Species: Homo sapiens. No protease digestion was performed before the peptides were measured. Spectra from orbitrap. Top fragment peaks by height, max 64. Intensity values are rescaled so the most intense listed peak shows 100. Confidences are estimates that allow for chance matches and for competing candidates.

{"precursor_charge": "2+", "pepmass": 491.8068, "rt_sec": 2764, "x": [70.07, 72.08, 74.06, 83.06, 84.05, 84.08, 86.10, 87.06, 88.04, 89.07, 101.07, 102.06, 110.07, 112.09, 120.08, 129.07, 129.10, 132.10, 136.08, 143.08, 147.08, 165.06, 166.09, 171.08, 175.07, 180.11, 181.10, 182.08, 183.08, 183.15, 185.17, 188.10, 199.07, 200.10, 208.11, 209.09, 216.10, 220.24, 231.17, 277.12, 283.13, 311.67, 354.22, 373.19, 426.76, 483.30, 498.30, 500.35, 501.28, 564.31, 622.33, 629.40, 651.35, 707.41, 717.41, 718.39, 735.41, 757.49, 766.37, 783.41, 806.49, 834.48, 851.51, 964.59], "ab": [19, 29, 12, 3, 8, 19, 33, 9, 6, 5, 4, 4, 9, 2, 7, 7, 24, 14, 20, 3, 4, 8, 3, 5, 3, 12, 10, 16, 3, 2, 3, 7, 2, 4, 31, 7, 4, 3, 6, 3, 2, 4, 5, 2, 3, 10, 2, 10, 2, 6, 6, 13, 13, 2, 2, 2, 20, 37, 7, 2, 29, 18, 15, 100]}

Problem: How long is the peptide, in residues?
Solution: Length: 8 residues.

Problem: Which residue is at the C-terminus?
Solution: Leucine or isoleucine (L/I).

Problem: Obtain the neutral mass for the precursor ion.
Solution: Result 981.599 Da; calc: (m/z − 1.00728) × 2.

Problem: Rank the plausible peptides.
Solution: QPKERLVL (0.99)

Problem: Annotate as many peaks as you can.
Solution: 70.07 P immonium | 72.08 V immonium | 84.05 E-H2O immonium | 84.08 K-NH3 immonium | 86.10 L/I immonium | 101.07 a1 | 102.06 E immonium | 112.09 R-NH3 immonium | 132.10 y1 | 208.11 b2-H2O | 209.09 b2-NH3 | 231.17 y2 | 311.67 b5-NH3^2 | 354.22 b3 | 483.30 p-NH3^2 | 498.30 int. ERLV | 500.35 y4 | 622.33 b5-NH3 | 629.40 y5 | 735.41 b6-NH3 | 757.49 y6 | 834.48 b7-NH3 | 851.51 b7

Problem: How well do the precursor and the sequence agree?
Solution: The m/z calculates to 491.8058, so the error is +2.0 ppm.

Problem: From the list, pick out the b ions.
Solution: b3 and b7.

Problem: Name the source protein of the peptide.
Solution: PX domain-containing protein kinase-like protein (PXK, Q7Z7A4), residues 171 to 178.